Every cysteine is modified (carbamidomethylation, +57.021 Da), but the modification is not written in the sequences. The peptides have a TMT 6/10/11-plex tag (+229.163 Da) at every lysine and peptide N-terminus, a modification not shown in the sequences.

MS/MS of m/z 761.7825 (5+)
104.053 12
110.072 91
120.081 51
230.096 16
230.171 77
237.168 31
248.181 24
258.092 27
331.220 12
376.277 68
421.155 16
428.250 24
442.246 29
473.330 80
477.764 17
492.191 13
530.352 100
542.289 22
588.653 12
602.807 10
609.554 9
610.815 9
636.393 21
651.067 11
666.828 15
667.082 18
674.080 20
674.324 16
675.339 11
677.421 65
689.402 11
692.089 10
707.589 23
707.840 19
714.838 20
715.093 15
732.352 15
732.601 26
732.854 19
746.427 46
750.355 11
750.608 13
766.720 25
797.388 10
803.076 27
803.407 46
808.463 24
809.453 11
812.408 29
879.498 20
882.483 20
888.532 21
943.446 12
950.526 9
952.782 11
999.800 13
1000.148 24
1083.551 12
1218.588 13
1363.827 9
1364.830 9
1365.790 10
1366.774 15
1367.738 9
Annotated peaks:
ion	m/z
imm(M)	104.053
imm(H)	110.072
imm(F)	120.081
int. PC-CO	230.096
whole tag	230.171
y2++	237.168
int. PC	258.092
b1	331.220
y1	376.277
int. PYC	421.155
b7++	442.246
y2	473.330
b8++	477.764
int. PCYA	492.191
y3	530.352
b9++	542.289
b13+++	588.653
b10++	610.815
b11++	675.339
y4	677.421
b5	689.402
b6	746.427
b17+++	766.720
y5	808.463
b18+++	812.408
y6	879.498
b13++	882.483
y7	950.526
b23+++	999.800
b9	1083.551
Candidate sequences:
1) TLTSGGHAEHEGKPYCNHPCYAAMFGPK | 0.99
Modifications: only the fixed ones; Precursor mass error: +4.8 ppm; Bond coverage: 18 of 27; Protein: Cysteine-rich protein 1 (CRIP1, P50238); Position in protein: 37-64; Measured neutral mass: 3803.876 Da; Order not shown by the fragments: L2-G5, G12-K13, P14-N17, P19-Y21

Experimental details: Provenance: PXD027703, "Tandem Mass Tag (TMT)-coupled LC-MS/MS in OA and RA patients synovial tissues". Sample source (organism): Homo sapiens. Sample details: run type: fraction series; material: synovial tissue; mixed groups: rheumatoid arthritis pools and osteoarthritis pools; extract: high pH reversed-phase peptide fraction. The peptides come from proteins digested with trypsin. Recorded with HCD fragmentation (instrument: Q Exactive).